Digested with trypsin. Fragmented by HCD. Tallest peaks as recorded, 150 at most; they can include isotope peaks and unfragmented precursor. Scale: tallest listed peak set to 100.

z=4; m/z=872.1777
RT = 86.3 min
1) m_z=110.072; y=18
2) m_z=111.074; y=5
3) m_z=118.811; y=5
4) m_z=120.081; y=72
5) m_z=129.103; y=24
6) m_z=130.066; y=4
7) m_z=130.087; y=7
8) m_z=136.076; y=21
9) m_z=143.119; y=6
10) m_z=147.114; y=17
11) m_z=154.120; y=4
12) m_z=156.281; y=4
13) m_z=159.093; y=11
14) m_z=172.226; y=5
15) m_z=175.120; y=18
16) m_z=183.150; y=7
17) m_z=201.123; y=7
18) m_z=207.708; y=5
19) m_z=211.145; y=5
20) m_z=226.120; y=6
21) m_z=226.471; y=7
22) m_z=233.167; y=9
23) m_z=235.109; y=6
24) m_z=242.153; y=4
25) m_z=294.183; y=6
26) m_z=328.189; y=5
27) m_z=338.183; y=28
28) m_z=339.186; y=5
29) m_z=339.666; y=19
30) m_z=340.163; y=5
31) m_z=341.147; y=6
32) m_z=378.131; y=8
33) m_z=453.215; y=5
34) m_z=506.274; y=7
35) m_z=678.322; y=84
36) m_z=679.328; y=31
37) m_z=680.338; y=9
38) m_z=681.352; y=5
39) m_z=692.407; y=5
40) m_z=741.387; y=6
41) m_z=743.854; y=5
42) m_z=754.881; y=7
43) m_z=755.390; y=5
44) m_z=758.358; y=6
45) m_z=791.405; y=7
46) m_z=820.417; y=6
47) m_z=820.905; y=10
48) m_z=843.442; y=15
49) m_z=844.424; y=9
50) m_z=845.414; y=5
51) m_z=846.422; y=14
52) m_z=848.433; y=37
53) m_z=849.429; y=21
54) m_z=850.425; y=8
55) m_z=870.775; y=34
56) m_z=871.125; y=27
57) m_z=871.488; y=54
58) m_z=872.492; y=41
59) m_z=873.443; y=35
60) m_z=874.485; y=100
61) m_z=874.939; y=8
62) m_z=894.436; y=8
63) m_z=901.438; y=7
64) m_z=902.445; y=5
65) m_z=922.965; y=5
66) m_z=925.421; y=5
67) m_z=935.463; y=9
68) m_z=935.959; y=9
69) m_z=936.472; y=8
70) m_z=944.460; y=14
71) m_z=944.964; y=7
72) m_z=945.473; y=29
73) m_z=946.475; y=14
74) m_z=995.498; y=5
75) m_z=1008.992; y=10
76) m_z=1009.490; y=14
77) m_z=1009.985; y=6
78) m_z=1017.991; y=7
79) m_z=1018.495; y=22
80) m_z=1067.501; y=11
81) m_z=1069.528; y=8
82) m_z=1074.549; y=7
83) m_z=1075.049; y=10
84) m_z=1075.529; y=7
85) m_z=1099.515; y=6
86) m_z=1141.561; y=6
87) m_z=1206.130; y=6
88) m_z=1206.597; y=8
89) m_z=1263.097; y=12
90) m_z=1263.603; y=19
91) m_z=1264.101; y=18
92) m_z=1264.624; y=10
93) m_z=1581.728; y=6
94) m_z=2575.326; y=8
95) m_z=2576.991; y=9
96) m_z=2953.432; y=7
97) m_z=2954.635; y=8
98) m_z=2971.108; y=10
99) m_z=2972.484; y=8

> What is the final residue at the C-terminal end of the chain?
Arginine, R.

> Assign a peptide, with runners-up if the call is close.
VLDFFSHVPESLHMFTFLFDDIGIPQDYR
Assignment confidence: confident

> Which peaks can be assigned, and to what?
y(1) 175.120
y(2) 338.183
y(3) 453.215
y(5) 678.322
y(5)^2+ 339.666
y(6) 791.405
y(7) 848.433
b(3) 328.189
b(7) 846.422
b(8) 945.473
b(13)^2+ 754.881
b(14)^2+ 820.417
b(16)^2+ 944.460
b(17)^2+ 1017.991
b(18)^2+ 1074.549
b(21)^2+ 1263.097
b(16)-H2O^2+ 935.463
b(17)-H2O^2+ 1008.992
int IP-CO 183.150
int SL 201.123
int IP 211.145
int PQ 226.120
int FS 235.109
int PQD 341.147
int FDD 378.131
imm(H) 110.072
imm(F) 120.081
imm(Y) 136.076
imm(H) 13C 111.074
y(2) 13C 339.186
y(5) 13C 679.328
y(7) 13C 849.429
y(7) 13C2 850.425
b(16)-H2O^2+ 13C 935.959
b(16)^2+ 13C 944.964
b(8) 13C 946.475
b(17)-H2O^2+ 13C 1009.490
b(17)-H2O^2+ 13C2 1009.985
b(18)^2+ 13C 1075.049
b(21)^2+ 13C 1263.603
b(21)^2+ 13C2 1264.101

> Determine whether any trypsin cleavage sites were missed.
The peptide contains none.

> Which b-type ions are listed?
b3, b7, b8, b13, b14, b16, b17, b18 and b21.